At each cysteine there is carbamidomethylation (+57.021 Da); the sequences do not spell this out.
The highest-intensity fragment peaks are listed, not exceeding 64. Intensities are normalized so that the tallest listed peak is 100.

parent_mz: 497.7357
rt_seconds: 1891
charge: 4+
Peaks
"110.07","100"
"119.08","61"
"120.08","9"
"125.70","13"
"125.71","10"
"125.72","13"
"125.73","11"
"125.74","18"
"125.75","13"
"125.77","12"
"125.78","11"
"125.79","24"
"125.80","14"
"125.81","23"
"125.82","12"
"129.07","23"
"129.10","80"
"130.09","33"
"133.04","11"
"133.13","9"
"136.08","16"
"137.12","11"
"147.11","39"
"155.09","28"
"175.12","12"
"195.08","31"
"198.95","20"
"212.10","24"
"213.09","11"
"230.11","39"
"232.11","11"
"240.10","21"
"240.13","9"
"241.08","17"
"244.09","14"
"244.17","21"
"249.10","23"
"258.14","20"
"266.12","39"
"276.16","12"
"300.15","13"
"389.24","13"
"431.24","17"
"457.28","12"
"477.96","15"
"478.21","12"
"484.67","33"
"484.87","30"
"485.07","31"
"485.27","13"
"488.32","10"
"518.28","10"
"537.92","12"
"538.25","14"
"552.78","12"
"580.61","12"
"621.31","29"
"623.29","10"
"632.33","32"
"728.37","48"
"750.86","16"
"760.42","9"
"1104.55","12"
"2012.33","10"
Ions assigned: 147.11 [y1+ +K] | 276.16 [y2+ +E] | 389.24 [y3+ +L] | 518.28 [y4+ +E] | 632.33 [y5+ +N] | 760.42 [y6+ +K] | 431.24 [y7++ +T] | 1104.55 [y9+ +NE] | 552.78 [y9++] | 621.31 [y10++ +H] | 750.86 [y12++ +CV] | 230.11 [b2+ +TQ] | 129.10 [y1-H2O+] | 130.09 [y1-NH3+] | 258.14 [y2-H2O+] | 212.10 [b2-H2O+] | 213.09 [b2-NH3+] | 485.27 [int(KNEL)] | 110.07 [imm. H] | 133.04 [imm. C(cam)]
Leading candidate: TQEQCVHNETKNELEK picked at isotope +1, 0.90
Modified residues: only the fixed ones
Chemical formula: C80H131N25O32S
Calculated monoisotopic mass: 1985.9113 Da
Protein match: Dynamin-like GTPase OPA1, mitochondrial (OPA1, O60313)
Protein's organism: Homo sapiens
Neutral mass: 1986.914 Da (M+1 peak)

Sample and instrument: Sample from Homo sapiens. The study asks how HSP90 inhibition kills Burkitt lymphoma cells, after a compound screen across 17 Burkitt lymphoma cell lines. Global proteome and phosphotyrosine profiling were done in Burkitt lymphoma lines (Daudi, DG75) treated with an HSP90 inhibitor, and in cells expressing constitutively active TEL-SYK. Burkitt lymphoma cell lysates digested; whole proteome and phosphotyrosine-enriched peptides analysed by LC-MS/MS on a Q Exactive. The sample: material: Burkitt lymphoma cells; extract: phosphotyrosine enrichment; method: Q Exactive LC-MS/MS. Enzyme: trypsin. Fragmentation type: HCD.